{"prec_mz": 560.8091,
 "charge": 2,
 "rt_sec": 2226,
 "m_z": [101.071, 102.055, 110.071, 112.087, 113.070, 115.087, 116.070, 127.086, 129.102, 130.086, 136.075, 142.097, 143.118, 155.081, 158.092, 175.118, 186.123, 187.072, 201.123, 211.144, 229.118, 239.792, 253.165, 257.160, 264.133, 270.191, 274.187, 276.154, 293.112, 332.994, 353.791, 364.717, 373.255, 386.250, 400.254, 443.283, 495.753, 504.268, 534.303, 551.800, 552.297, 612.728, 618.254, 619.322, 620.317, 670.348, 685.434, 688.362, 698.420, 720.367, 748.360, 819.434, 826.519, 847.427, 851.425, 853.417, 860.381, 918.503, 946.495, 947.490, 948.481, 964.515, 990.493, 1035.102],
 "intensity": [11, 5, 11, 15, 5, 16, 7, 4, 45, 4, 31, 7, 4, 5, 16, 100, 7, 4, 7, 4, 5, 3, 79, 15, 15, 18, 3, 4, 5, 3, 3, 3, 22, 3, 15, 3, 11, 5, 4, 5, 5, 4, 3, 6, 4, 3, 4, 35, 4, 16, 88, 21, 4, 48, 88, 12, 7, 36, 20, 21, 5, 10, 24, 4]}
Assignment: IRYEGEVVR
Match confidence: 0.99
Chemical formula: C49H81N15O15; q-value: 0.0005; Protein: Large ribosomal subunit protein uL6 (rplF, P46898); Protein's organism: Bacillus subtilis; Neutral mass: 1119.604 Da; Order taken from the database: E4-G5
Fragment assignments:
  175.12 y1
  748.36 b6
  851.43 y7
  253.17 b2-NH3
  847.43 b7
  918.50 a8
  688.36 y6
  136.08 immonium Y
  990.49 y8-NH3
  373.26 y3
  819.43 a7
  946.50 b8
  270.19 b2
  720.37 a6
  158.09 y1-NH3
  257.16 y2-NH3
  112.09 immonium R-NH3
  495.75 y8-NH3(2+)
  201.12 int EV-CO
  619.32 b5
  229.12 int EV
  552.30 p-NH3(2+)
  504.27 y8(2+)
  102.06 immonium E
  551.80 p-H2O(2+)
  293.11 int YE
  187.07 int EG
  670.35 y6-H2O
  274.19 y2

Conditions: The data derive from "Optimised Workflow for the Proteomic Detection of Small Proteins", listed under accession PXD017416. The material is from Bacillus subtilis subsp. subtilis str. 168. Recorded for this sample: strain: 168 trp+; material: cells (intracellular proteins); extract: Lys-C digest; method: Q Exactive, HCD. The fragments were produced by HCD.